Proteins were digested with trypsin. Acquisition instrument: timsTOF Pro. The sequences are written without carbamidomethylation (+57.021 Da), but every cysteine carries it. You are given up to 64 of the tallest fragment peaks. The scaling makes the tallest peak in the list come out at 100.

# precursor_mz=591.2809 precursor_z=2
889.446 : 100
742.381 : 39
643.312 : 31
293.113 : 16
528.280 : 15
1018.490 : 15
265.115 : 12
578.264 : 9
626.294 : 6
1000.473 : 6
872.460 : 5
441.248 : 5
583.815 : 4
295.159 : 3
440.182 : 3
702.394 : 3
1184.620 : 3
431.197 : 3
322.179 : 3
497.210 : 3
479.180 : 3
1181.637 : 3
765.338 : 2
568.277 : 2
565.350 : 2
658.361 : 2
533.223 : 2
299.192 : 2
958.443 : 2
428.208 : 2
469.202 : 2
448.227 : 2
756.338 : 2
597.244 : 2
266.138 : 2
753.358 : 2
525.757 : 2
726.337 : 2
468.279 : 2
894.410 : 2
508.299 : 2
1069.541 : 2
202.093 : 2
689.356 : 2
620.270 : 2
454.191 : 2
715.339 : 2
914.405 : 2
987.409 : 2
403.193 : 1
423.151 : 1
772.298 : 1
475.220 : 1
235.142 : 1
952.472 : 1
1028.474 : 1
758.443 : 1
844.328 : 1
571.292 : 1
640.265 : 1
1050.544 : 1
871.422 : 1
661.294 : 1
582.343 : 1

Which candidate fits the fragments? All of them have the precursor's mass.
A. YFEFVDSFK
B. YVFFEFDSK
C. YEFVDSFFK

C, i.e. YEFVDSFFK. How many b and y ions match? 4 for A, 1 for B and 8 for C.

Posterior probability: 0.99
Labelled peaks:
  265.115 a_2
  293.113 b_2
  440.182 b_3
  441.248 y_3
  528.280 y_4
  643.312 y_5
  742.381 y_6
  871.422 y_7-18
  889.446 y_7
  1000.473 y_8-18
  1018.490 y_8